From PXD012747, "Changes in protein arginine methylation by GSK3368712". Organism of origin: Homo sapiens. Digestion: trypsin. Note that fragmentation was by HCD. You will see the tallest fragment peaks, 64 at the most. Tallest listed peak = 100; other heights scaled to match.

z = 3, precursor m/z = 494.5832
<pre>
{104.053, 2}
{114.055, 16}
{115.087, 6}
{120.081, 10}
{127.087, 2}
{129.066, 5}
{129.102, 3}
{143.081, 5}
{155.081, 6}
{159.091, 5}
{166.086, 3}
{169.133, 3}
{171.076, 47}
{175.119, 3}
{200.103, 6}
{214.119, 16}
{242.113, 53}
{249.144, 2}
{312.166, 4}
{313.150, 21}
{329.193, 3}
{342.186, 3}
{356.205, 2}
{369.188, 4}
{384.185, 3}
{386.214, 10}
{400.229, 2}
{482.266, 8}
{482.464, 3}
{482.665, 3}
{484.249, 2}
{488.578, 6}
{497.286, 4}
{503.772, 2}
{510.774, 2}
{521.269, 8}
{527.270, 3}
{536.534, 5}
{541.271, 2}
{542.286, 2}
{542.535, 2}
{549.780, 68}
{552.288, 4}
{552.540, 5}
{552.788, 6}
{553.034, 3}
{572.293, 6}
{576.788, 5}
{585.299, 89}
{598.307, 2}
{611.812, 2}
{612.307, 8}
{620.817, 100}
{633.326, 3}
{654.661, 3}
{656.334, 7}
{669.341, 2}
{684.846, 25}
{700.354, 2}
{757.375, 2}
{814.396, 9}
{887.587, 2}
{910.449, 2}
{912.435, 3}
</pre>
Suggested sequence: [+42.0106]-AGAAAGGR[+14.0157]GGGAWGPGR (99%)
Modifications: acetylation on the N-terminus and methylation on R8; Chemical formula: C62H96N24O19; Mass error: -0.4 ppm; Bonds covered: 13 of 16; Protein's organism: Homo sapiens; Observed mass: 1480.728 Da
Peaks accounted for:
ion	m/z
y1	175.119
y3	329.193
y4	386.214
y5	572.293
y7	700.354
y8	757.375
y9	814.396
y11^2+	521.269
y12^2+	549.780
y13^2+	585.299
y14^2+	620.817
y15^2+	656.334
y16^2+	684.846
b1	114.055
b2	171.076
b3	242.113
b4	313.150
b5	384.185
b12	910.449
y3-NH3	312.166
y4-NH3	369.188
y10-NH3^2+	484.249
y12-NH3^2+	541.271
y13-NH3^2+	576.788
y14-NH3^2+	612.307
a2	143.081
a3	214.119
precursor-H2O^3+	488.578
GP-CO internal	127.087
GA internal	129.066
GP internal	155.081
GAA internal	200.103
GGR[+14.0157]G internal	342.186
AGGR[+14.0157] internal	356.205
W immonium	159.091